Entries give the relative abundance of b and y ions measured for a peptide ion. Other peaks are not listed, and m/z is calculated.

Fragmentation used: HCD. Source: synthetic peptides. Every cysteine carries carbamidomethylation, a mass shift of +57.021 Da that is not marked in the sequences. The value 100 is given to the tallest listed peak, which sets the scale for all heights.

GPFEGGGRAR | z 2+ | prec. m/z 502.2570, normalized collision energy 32
- 155.0815 [100.0] <b2>
- 175.1190 [96.5] <y1>
- 287.1644 [86.8] <y6^2>
- 302.1499 [49.0] <b3>
- 425.2199 [23.2] <y8^2>
- 431.1925 [18.8] <b4>
- 473.7463 [22.6] <y9^2>
- 573.3216 [82.0] <y6>
- 702.3641 [23.3] <y7>
- 758.3580 [21.0] <b8>
- 849.4326 [51.5] <y8>

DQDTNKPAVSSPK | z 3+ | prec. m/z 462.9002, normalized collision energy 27
- 147.1128 [0.9] <y1>
- 209.6185 [0.9] <y4^2>
- 244.0928 [23.1] <b2>
- 244.1656 [10.1] <y2>
- 259.1526 [1.9] <y5^2>
- 331.1976 [3.4] <y3>
- 343.1976 [21.2] <y7^2>
- 359.1198 [4.0] <b3>
- 407.2451 [4.6] <y8^2>
- 418.2296 [17.1] <y4>
- 435.7012 [0.4] <b8^2>
- 460.1674 [1.8] <b4>
- 464.2665 [9.2] <y9^2>
- 514.7904 [23.9] <y10^2>
- 517.2980 [12.1] <y5>
- 572.3038 [100.0] <y11^2>
- 574.2103 [0.8] <b5>
- 588.3351 [11.2] <y6>
- 636.3331 [1.0] <y12^2>
- 685.3879 [44.8] <y7>
- 702.3053 [0.8] <b6>
- 813.4828 [2.7] <y8>
- 870.3952 [1.1] <b8>
- 927.5258 [1.7] <y9>

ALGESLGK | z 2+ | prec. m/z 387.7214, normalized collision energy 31
- 147.1128 [11.2] <y1>
- 185.1284 [16.1] <b2>
- 204.1343 [19.6] <y2>
- 242.1499 [1.5] <b3>
- 317.2183 [8.7] <y3>
- 352.2029 [5.2] <y7^2>
- 404.2504 [13.6] <y4>
- 533.2930 [4.9] <y5>
- 590.3144 [100.0] <y6>
- 703.3985 [7.0] <y7>

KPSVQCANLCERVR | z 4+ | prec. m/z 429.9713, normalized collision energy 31
- 157.0972 [1.2] <b3^2>
- 175.1190 [16.7] <y1>
- 215.6479 [4.1] <y3^2>
- 226.1550 [21.7] <b2>
- 270.6606 [7.9] <b5^2>
- 274.1874 [3.4] <y2>
- 278.1534 [1.0] <y6^3>
- 280.1692 [2.1] <y4^2>
- 313.1870 [6.7] <b3>
- 350.6760 [2.6] <b6^2>
- 360.1845 [10.3] <y5^2>
- 393.1903 [1.0] <y9^3>
- 412.2554 [34.5] <b4>
- 416.7265 [32.9] <y6^2>
- 430.2885 [5.2] <y3>
- 473.7480 [100.0] <y7^2>
- 509.2665 [82.8] <y8^2>
- 530.2609 [0.8] <y13^3>
- 540.3140 [25.7] <b5>
- 559.3311 [1.5] <y4>
- 589.2819 [75.6] <y9^2>
- 644.2947 [0.8] <b11^2>
- 653.3112 [3.7] <y10^2>
- 700.3447 [8.1] <b6>
- 719.3617 [2.5] <y5>
- 746.3614 [1.6] <y12^2>
- 771.3818 [2.1] <b7>

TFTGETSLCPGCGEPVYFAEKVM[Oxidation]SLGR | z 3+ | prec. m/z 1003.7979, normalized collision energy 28
- 175.1190 [35.4] <y1>
- 232.1404 [24.2] <y2>
- 249.1234 [98.5] <b2>
- 345.2245 [10.9] <y3>
- 350.1711 [23.2] <b3>
- 407.1925 [20.0] <b4>
- 432.2565 [24.2] <y4>
- 536.2351 [23.0] <b5>
- 579.2919 [26.1] <y5>
- 637.2828 [13.6] <b6>
- 658.8370 [19.1] <y11^2>
- 678.3604 [30.0] <y6>
- 756.8976 [58.1] <y13^2>
- 837.3989 [10.7] <b8>
- 935.4979 [14.9] <y8>
- 958.4557 [12.9] <y17^2>
- 1006.5350 [41.7] <y9>
- 1006.9821 [100.0] <y18^2>
- 1086.9974 [26.0] <y19^2>
- 1153.6034 [43.0] <y10>
- 1316.6667 [33.7] <y11>
- 1512.7880 [61.7] <y13>

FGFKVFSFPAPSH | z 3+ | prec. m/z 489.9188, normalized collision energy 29
- 156.0768 [28.2] <y1>
- 170.5844 [0.8] <y3^2>
- 205.0972 [6.2] <b2>
- 206.1030 [0.3] <y4^2>
- 243.1088 [10.1] <y2>
- 254.6293 [90.9] <y5^2>
- 328.1635 [5.3] <y6^2>
- 340.1616 [100.0] <y3>
- 352.1656 [2.8] <b3>
- 363.7023 [0.5] <b6^2>
- 407.2183 [1.7] <b7^2>
- 411.1987 [26.4] <y4>
- 480.2605 [3.7] <b4>
- 480.7525 [0.7] <b8^2>
- 508.2514 [78.9] <y5>
- 529.2789 [0.4] <b9^2>
- 558.7955 [0.7] <y10^2>
- 579.3289 [6.3] <b5>
- 632.3297 [2.1] <y11^2>
- 655.3198 [2.8] <y6>
- 660.8404 [2.4] <y12^2>
- 726.3973 [6.1] <b6>
- 742.3519 [1.9] <y7>
- 813.4294 [34.0] <b7>
- 889.4203 [2.1] <y8>
- 960.4978 [11.4] <b8>
- 988.4887 [1.5] <y9>

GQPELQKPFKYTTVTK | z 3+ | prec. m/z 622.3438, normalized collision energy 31
- 147.1128 [15.5] <y1>
- 186.0873 [41.3] <b2>
- 248.1605 [19.9] <y2>
- 283.1401 [0.9] <b3>
- 347.2289 [6.7] <y3>
- 420.7449 [1.7] <y7^2>
- 448.2766 [4.4] <y4>
- 525.2667 [0.8] <b5>
- 542.8055 [5.2] <y9^2>
- 549.3243 [6.7] <y5>
- 606.8530 [7.5] <y10^2>
- 658.8535 [1.7] <b11^2>
- 670.8823 [4.0] <y11^2>
- 712.3876 [11.2] <y6>
- 727.4243 [30.8] <y12^2>
- 791.9456 [21.7] <y13^2>
- 840.4720 [100.0] <y14^2>
- 840.4825 [100.0] <y7>
- 987.5510 [2.7] <y8>
- 1084.6038 [31.0] <y9>
- 1212.6987 [7.4] <y10>
- 1340.7573 [1.8] <y11>
- 1453.8413 [1.5] <y12>

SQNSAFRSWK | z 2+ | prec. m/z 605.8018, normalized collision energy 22
- 147.1128 [45.8] <y1>
- 216.0979 [97.9] <b2>
- 330.1408 [14.3] <b3>
- 333.1921 [13.1] <y2>
- 417.1729 [9.9] <b4>
- 420.2242 [7.2] <y3>
- 498.2565 [58.7] <y8^2>
- 532.7490 [16.5] <b9^2>
- 562.2858 [15.9] <y9^2>
- 576.3253 [14.4] <y4>
- 723.3937 [39.2] <y5>
- 791.3795 [20.1] <b7>
- 794.4308 [31.7] <y6>
- 878.4115 [18.2] <b8>
- 881.4628 [38.3] <y7>
- 995.5057 [100.0] <y8>
- 1064.4908 [59.9] <b9>

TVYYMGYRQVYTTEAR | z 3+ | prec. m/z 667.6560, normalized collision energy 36
- 175.1190 [10.3] <y1>
- 201.1234 [24.3] <b2>
- 246.1561 [26.5] <y2>
- 364.1867 [1.9] <b3>
- 476.2463 [2.5] <y4>
- 577.2940 [6.8] <y5>
- 672.3387 [21.7] <y11^2>
- 737.8590 [24.5] <y12^2>
- 740.3574 [10.6] <y6>
- 819.3907 [31.5] <y13^2>
- 839.4258 [5.3] <y7>
- 900.9223 [100.0] <y14^2>
- 950.4565 [5.0] <y15^2>
- 967.4843 [5.4] <y8>

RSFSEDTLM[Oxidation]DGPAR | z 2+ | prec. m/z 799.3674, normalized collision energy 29
- 175.1190 [7.2] <y1>
- 343.2088 [3.1] <y3>
- 400.2303 [100.0] <y4>
- 607.2834 [3.1] <b5>
- 722.3104 [25.3] <b6>
- 876.4244 [16.7] <y8>
- 936.4421 [2.3] <b8>
- 1198.5045 [40.4] <b10>
- 1423.6158 [3.3] <b13>

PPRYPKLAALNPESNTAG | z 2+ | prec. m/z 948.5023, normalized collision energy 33
- 351.2139 [17.5] <b3>
- 497.7953 [11.4] <b9^2>
- 514.2772 [13.1] <b4>
- 554.3373 [23.1] <b10^2>
- 611.3588 [33.2] <b11^2>
- 659.8851 [9.7] <b12^2>
- 675.2944 [39.8] <y7>
- 724.4064 [17.5] <b13^2>
- 739.4250 [14.1] <b6>
- 767.9225 [8.2] <b14^2>
- 789.3373 [9.8] <y8>
- 824.9439 [21.0] <b15^2>
- 852.5090 [14.9] <b7>
- 875.4678 [16.5] <b16^2>
- 899.9760 [9.9] <y17^2>
- 910.9863 [11.5] <b17^2>
- 923.5461 [12.5] <b8>
- 994.5833 [16.4] <b9>
- 1107.6674 [29.6] <b10>
- 1221.7102 [100.0] <b11>

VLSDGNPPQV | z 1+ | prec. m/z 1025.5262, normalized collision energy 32
- 213.1598 [0.8] <b2>
- 246.1448 [1.7] <y2>
- 343.1976 [11.9] <y3>
- 415.2187 [0.4] <b4>
- 440.2504 [100.0] <y4>
- 554.2933 [0.6] <y5>
- 586.2831 [1.8] <b6>
- 683.3359 [1.8] <b7>
- 780.3887 [0.4] <b8>
- 908.4472 [0.8] <b9>

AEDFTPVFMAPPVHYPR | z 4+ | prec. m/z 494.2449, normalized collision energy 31
- 175.1190 [4.0] <y1>
- 201.0870 [7.6] <b2>
- 272.1717 [4.5] <y2>
- 286.6506 [5.8] <y4^2>
- 289.1608 [1.8] <y7^3>
- 316.1139 [5.0] <b3>
- 336.1848 [1.2] <y5^2>
- 384.7112 [14.1] <y6^2>
- 405.5428 [0.7] <y10^3>
- 433.2376 [100.0] <y7^2>
- 435.2350 [5.9] <y3>
- 463.1823 [1.3] <b4>
- 468.7561 [18.9] <y8^2>
- 470.9165 [0.9] <y12^3>
- 534.2764 [4.3] <y9^2>
- 572.2939 [11.7] <y4>
- 607.8106 [8.9] <y10^2>
- 657.3448 [1.4] <y11^2>
- 671.3624 [4.7] <y5>
- 760.3512 [1.2] <b7>
- 768.4152 [32.3] <y6>
- 865.4679 [20.7] <y7>
- 936.5050 [6.6] <y8>
- 1067.5455 [1.1] <y9>

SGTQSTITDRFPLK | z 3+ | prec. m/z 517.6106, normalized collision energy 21
- 145.0608 [15.5] <b2>
- 147.1128 [7.8] <y1>
- 246.1084 [17.4] <b3>
- 330.7132 [3.6] <y5^2>
- 357.2496 [1.2] <y3>
- 374.1670 [4.3] <b4>
- 438.7505 [4.0] <y7^2>
- 461.1991 [1.6] <b5>
- 495.2926 [5.5] <y8^2>
- 524.2569 [0.8] <b10^2>
- 545.8164 [17.9] <y9^2>
- 589.3324 [100.0] <y10^2>
- 646.3175 [1.7] <b12^2>
- 653.3617 [76.9] <y11^2>
- 660.4191 [1.4] <y5>
- 675.3308 [0.6] <b7>
- 702.8595 [2.3] <b13^2>
- 703.8856 [52.8] <y12^2>
- 732.3963 [25.3] <y13^2>
- 876.4938 [1.0] <y7>